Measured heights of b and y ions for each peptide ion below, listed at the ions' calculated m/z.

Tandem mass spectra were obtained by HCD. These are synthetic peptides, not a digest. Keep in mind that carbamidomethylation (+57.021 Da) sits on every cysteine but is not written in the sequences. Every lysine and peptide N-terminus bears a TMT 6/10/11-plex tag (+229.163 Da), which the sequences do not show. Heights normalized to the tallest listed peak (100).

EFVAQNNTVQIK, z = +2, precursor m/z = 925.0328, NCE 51
(359.213 100) [b1+]
(376.276 14) [y1+]
(489.360 5) [y2+]
(506.281 61) [b2+]
(587.343 1) [y8++]
(605.350 29) [b3+]
(617.418 2) [y3+]
(676.387 13) [b4+]
(804.445 4) [b5+]
(918.488 1) [b6+]

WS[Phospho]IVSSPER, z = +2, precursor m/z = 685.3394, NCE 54
(175.119 100) [y1+]
(288.143 2) [y5++]
(304.162 3) [y2+]
(401.214 18) [y3+]
(416.250 29) [b1+]
(488.246 8) [y4+]
(575.278 5) [y5+]
(674.347 4) [y6+]
(787.431 2) [y7+]

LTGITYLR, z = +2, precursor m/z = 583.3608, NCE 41
(175.119 100) [y1+]
(288.203 8) [y2+]
(343.254 31) [b1+]
(444.302 14) [b2+]
(451.266 9) [y3+]
(501.323 50) [b3+]
(552.314 7) [y4+]
(614.407 55) [b4+]
(665.398 3) [y5+]
(715.455 67) [b5+]
(722.420 17) [y6+]
(823.467 35) [y7+]
(878.518 17) [b6+]

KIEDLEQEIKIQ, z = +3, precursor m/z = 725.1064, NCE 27
(147.076 11) [y1+]
(260.160 11) [y2+]
(294.218 4) [b1++]
(350.760 6) [b2++]
(365.755 2) [y4++]
(415.281 15) [b3++]
(430.276 2) [y5++]
(472.794 100) [b4++]
(494.305 4) [y6++]
(529.337 17) [b5++]
(593.858 51) [b6++]
(617.418 32) [y3+]
(657.887 38) [b7++]
(722.408 57) [b8++]
(730.502 21) [y4+]
(778.950 25) [b9++]
(859.545 9) [y5+]
(957.579 8) [b10++]
(987.604 9) [y6+]
(1014.121 6) [b11++]
(1116.646 4) [y7+]
(1186.708 2) [b6+]
(1229.730 9) [y8+]

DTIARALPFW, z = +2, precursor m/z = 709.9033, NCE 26
(205.097 12) [y1+]
(345.197 45) [b1+]
(352.166 17) [y2+]
(393.737 20) [b5++]
(429.256 11) [b6++]
(446.245 15) [b2+]
(449.218 100) [y3+]
(485.798 72) [b7++]
(534.324 30) [b8++]
(559.329 17) [b3+]
(562.302 11) [y4+]
(607.858 80) [b9++]
(630.366 13) [b4+]
(786.467 10) [b5+]
(789.441 5) [y6+]
(857.504 8) [b6+]
(860.478 13) [y7+]
(970.588 59) [b7+]
(1074.609 39) [y9+]
(1214.709 8) [b9+]

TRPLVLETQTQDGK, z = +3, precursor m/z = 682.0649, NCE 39
(217.152 2) [y2++]
(244.163 2) [b2++]
(349.232 7) [b4++]
(376.276 13) [y1+]
(398.766 14) [b5++]
(433.297 100) [y2+]
(455.308 15) [b6++]
(487.319 6) [b2+]
(519.829 46) [b7++]
(548.324 63) [y3+]
(570.353 26) [b8++]
(634.382 36) [b9++]
(676.383 75) [y4+]
(684.906 12) [b10++]
(697.456 3) [b4+]
(748.935 6) [b11++]
(777.430 39) [y5+]
(796.524 10) [b5+]
(806.449 14) [b12++]
(905.489 8) [y6+]
(909.608 7) [b6+]
(1006.537 8) [y7+]
(1038.651 16) [b7+]
(1139.699 6) [b8+]
(1267.757 5) [b9+]

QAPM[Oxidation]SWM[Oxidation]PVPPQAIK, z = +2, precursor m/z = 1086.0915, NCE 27
(358.229 11) [b1+]
(376.276 24) [y1+]
(429.266 28) [b2+]
(489.360 8) [y2+]
(560.397 7) [y3+]
(673.354 3) [b4+]
(760.386 4) [b5+]
(785.508 4) [y5+]
(871.962 10) [y13++]
(882.561 100) [y6+]
(907.481 6) [y14++]
(946.465 8) [b6+]
(1078.682 24) [y8+]
(1093.501 13) [b7+]
(1289.622 19) [b9+]
(1742.917 2) [y13+]

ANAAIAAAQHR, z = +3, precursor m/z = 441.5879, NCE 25
(175.119 6) [y1+]
(256.140 5) [y4++]
(291.659 15) [y5++]
(312.178 8) [y2+]
(327.178 28) [y6++]
(383.720 10) [y7++]
(415.250 6) [b2+]
(419.238 1) [y8++]
(440.236 13) [y3+]
(486.287 36) [b3+]
(511.274 32) [y4+]
(557.324 100) [b4+]
(574.822 2) [b10++]
(582.311 50) [y5+]
(653.348 67) [y6+]
(670.409 33) [b5+]
(741.446 10) [b6+]
(766.432 13) [y7+]
(812.483 3) [b7+]
(883.520 1) [b8+]